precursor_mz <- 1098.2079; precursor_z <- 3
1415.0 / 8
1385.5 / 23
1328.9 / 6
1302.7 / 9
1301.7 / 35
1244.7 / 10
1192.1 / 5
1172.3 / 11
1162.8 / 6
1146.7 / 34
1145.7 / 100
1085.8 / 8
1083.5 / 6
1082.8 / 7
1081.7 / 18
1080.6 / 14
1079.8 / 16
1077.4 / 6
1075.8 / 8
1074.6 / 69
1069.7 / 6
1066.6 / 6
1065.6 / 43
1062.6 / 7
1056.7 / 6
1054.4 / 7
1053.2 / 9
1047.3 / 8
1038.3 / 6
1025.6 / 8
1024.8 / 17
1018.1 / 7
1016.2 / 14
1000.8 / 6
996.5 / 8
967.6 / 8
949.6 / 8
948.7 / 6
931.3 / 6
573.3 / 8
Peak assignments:
y8: 949.6
y10: 1145.7
y10^2+: 573.3
y11: 1244.7
y12: 1301.7
y13: 1415.0
b19^2+: 996.5
b20^2+: 1024.8
b21^2+: 1074.6
b26^2+: 1328.9
b27^2+: 1385.5
b20-H2O^2+: 1016.2
b21-H2O^2+: 1065.6
y10 isotope: 1146.7
y12 isotope: 1302.7
Sequence: GRDADDEGSAAEDVFLTELGVPVLQAITTM[Oxidation]R
Confidence: weak, 60%
Neutral mass: 3291.602 Da

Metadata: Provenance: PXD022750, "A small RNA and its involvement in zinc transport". The sample analysed here came from Haloferax volcanii. Recorded for this sample: strain: H66; genotype: wild type; material: cells; extract: cytosolic fraction; medium: Hv-Ca medium with uracil; time: exponential phase (OD650 0.6-0.74). Cleavage enzyme: trypsin. Spectra were recorded on LTQ Orbitrap Velos using CID fragmentation. Fragment m/z values are accurate only to about 0.5.